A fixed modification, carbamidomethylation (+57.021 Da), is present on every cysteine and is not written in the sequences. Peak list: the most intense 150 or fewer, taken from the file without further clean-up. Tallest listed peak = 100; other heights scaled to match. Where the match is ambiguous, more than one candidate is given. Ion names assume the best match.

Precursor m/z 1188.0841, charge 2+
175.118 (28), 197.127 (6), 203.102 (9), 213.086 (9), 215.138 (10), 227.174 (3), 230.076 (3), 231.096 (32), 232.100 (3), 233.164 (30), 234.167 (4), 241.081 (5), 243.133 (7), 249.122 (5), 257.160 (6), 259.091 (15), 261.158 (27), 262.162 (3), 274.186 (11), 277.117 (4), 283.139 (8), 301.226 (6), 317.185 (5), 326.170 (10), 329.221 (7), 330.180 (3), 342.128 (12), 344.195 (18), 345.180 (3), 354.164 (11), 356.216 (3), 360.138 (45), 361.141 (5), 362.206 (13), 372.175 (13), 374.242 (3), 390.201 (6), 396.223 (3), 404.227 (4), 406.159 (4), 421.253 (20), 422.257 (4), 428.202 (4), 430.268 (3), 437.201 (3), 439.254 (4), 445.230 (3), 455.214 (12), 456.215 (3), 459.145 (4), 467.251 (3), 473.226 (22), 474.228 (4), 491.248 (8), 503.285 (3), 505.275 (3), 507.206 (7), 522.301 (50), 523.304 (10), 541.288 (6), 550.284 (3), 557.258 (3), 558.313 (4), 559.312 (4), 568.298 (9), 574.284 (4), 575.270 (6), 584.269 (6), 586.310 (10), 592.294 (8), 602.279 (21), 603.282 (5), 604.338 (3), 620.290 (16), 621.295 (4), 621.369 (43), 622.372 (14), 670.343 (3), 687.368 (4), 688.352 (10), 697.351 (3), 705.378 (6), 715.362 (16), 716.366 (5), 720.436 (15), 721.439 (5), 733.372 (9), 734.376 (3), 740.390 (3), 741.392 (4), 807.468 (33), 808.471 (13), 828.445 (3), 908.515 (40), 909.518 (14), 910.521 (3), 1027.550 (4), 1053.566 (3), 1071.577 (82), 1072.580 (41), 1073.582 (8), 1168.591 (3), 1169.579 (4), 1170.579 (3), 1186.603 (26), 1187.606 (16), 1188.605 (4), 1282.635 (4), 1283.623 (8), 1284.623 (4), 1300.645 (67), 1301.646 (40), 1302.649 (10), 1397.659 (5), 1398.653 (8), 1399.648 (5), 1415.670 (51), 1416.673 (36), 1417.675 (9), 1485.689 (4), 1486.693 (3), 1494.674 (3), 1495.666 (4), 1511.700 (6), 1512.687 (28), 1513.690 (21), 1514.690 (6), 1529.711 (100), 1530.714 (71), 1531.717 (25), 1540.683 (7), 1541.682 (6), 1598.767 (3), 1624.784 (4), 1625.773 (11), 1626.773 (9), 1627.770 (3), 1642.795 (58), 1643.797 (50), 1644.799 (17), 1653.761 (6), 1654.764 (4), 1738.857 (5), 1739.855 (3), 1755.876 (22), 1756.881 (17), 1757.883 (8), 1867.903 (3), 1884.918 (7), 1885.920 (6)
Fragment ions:
y1 +R	175.12
y2 +V	274.19
y3 +F	421.25
y4 +T	522.30
y5 +V	621.37
y6 +V	720.44
y7 +S	807.47
y8 +T	908.52
y9 +Y	1071.58
y11 +ND	1300.65
y12 +D	1415.67
y13 +N	1529.71
y14 +L	1642.80
y15 +L	1755.88
y16 +E	1884.92
b2 +FL	261.16
b3 +T	362.21
b4 +E	491.25
b5 +E	620.29
b6 +L	733.37
y2-NH3	257.16
y3-NH3	404.23
y4-NH3	505.28
y5-NH3	604.34
y9-H2O	1053.57
y10-H2O	1168.59
y10-NH3	1169.58
y11-H2O	1282.64
y11-NH3	1283.62
y12-H2O	1397.66
y12-NH3	1398.65
y13-H2O	1511.70
y13-NH3	1512.69
y14-H2O	1624.78
y14-NH3	1625.77
y15-NH3	1738.86
y16-NH3	1867.90
b3-H2O	344.20
b5-H2O	602.28
b6-H2O	715.36
b7-H2O	828.45
a2	233.16
a5	592.29
a6	705.38
int. LT-H2O	197.13
int. TE-CO	203.10
int. TE-H2O	213.09
int. LT	215.14
int. LL	227.17
int. ND	230.08
int. TE	231.10
int. EE-H2O	241.08
int. EL	243.13
int. TF	249.12
int. EE	259.09
int. TEE-H2O	342.13
int. EEL-H2O	354.16
int. ELL	356.22
int. TEE	360.14
int. EEL	372.18
int. NDND	459.15
int. TE iso1	232.10
a2 iso1	234.17
b2 iso1	262.16
int. TEE iso1	361.14
y3 iso1	422.26
y4 iso1	523.30
b5-H2O iso1	603.28
b5 iso1	621.30
y5 iso1	622.37
b6-H2O iso1	716.37
y6 iso1	721.44
b6 iso1	734.38
y7 iso1	808.47
y8 iso1	909.52
y8 iso2	910.52
y9 iso1	1072.58
y9 iso2	1073.58
y10-NH3 iso1	1170.58
y11-NH3 iso1	1284.62
y11 iso1	1301.65
y11 iso2	1302.65
y12-NH3 iso1	1399.65
y12 iso1	1416.67
y12 iso2	1417.68
y13-NH3 iso1	1513.69
y13-NH3 iso2	1514.69
y13 iso1	1530.71
y13 iso2	1531.72
y14-NH3 iso1	1626.77
y14-NH3 iso2	1627.77
y14 iso1	1643.80
y14 iso2	1644.80
y15-NH3 iso1	1739.86
y15 iso1	1756.88
y15 iso2	1757.88
y16 iso1	1885.92
Suggested sequence: FLTEELLNDNDYTSVVTFVR
Certainty: 0.99
Source protein: NAD(P)-binding domain-containing protein (Fjoh_3938, A5FCX2)
Taxon: Flavobacterium johnsoniae
Order not fixed by the main ion series: F1-L2, N10-D11

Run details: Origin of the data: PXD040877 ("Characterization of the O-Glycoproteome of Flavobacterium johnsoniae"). Sample from Flavobacterium johnsoniae UW101. Conditions of this sample: strain: UW101; material: soluble fraction; extract: SDS-PAGE gel bands, trypsin digest. Digestion protease: trypsin. Recorded on Orbitrap Fusion Lumos.